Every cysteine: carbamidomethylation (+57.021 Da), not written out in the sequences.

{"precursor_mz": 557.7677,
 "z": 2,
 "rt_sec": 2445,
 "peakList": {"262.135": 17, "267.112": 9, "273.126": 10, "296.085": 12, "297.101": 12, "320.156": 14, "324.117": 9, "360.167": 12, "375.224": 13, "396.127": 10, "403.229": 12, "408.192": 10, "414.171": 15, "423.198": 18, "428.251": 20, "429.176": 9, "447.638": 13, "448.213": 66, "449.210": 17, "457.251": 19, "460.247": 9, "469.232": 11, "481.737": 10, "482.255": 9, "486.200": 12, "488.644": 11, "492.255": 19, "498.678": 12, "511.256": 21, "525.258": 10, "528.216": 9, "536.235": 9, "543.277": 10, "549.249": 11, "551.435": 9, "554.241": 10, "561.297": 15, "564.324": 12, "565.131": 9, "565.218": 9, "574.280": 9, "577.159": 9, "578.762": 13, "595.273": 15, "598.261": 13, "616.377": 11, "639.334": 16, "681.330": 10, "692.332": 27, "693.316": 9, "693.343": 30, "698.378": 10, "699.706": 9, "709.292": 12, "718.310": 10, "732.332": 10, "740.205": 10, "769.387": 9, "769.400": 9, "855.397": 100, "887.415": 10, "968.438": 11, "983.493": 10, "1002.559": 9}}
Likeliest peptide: MKYMIWDK (99%)
Modified residues: none
Elemental formula: C52H79N11O12S2
Precursor error: -12.8 ppm
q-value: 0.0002
Cleavage: one end was not made by the enzyme
Fragment annotation:
  262.135 y(2)+ +DK
  448.213 y(3)+ +W
  561.297 y(4)+ +I
  692.332 y(5)+ +M
  855.397 y(6)+ +Y
  983.493 y(7)+ +K
  492.255 y(7)++
  423.198 b(3)+ +MKY
  554.241 b(4)+ +M
  968.438 b(7)+ +IWD
  543.277 y(4)-H2O+
  536.235 b(4)-H2O+
  549.249 prec-NH3++
  408.192 internal YMI

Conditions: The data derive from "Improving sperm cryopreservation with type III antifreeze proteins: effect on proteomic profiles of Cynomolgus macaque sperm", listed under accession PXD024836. Recorded for this sample: organism: Macaca fascicularis; material: sperm. Protein cleavage by trypsin. Source instrument: timsTOF Pro.